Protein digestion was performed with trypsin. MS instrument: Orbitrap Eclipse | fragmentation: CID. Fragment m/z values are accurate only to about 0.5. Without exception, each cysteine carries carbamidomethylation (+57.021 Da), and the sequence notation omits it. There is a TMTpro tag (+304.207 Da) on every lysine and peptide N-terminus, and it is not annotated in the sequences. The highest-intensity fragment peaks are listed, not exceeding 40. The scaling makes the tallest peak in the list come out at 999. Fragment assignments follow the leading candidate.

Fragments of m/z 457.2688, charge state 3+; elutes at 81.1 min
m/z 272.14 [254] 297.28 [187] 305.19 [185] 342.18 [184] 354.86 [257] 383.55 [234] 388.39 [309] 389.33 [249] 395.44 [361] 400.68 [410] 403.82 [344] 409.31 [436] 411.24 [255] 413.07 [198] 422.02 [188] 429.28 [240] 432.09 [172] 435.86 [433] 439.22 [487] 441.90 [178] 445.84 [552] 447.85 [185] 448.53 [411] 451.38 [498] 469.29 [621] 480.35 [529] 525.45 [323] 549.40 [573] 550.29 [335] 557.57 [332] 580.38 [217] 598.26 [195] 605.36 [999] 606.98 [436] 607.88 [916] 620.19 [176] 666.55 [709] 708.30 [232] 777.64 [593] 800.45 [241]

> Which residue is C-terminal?
R, that is, arginine.

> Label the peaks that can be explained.
549.40 = b2 | 445.84 = b5²⁺ | 480.35 = y4 | 451.38 = precursor-H2O³⁺ | 409.31 = y3 | 354.86 = y6²⁺ | 411.24 = y7²⁺ | 272.14 = y2 | 708.30 = y6 | 297.28 = y5²⁺

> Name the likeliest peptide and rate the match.
PFLDLAHPR
Estimated probability: 0.99

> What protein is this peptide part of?
ATP-binding cassette sub-family D member 3 (Abcd3, P55096), residues 336 to 344.